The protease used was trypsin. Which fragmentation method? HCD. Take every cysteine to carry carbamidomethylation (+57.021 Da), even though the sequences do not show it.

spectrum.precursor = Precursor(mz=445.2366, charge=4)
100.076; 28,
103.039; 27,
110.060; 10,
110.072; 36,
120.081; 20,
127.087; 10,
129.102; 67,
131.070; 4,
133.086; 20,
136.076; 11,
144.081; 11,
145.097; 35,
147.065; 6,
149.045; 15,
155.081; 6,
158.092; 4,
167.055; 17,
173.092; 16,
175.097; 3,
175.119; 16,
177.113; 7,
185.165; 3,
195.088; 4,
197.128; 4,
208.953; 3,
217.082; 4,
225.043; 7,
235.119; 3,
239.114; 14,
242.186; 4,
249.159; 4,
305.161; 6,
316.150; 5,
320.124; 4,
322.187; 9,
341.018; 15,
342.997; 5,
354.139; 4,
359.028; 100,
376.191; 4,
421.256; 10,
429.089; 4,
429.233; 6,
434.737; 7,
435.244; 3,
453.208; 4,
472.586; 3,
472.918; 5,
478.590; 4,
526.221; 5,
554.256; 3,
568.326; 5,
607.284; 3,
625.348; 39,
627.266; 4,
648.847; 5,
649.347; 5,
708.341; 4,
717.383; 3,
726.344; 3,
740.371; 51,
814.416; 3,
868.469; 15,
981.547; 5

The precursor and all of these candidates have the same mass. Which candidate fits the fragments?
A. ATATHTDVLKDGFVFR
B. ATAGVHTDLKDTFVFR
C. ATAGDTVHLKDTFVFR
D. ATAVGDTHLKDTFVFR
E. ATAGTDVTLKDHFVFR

Option A: ATATHTDVLKDGFVFR. b and y ions matched in the spectrum: 13 for A, 5 for B, 5 for C, 5 for D and 5 for E.

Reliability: 99%
Ion assignments: immonium H = 110.072; immonium F = 120.081; a2 = 145.097; b2-H2O = 155.081; y1-NH3 = 158.092; b2 = 173.092; y1 = 175.119; y2-NH3 = 305.161; int. TDV = 316.150; int. DGF = 320.124; y2 = 322.187; int. HTD = 354.139; y3 = 421.256; int. TDVL = 429.233; y7++ = 434.737; int. HTDV = 453.208; y12+++ = 478.590; y4 = 568.326; y5 = 625.348; y11++ = 648.847; y11++ isotope = 649.347; y12++ = 717.383; y6 = 740.371; y7 = 868.469; y8 = 981.547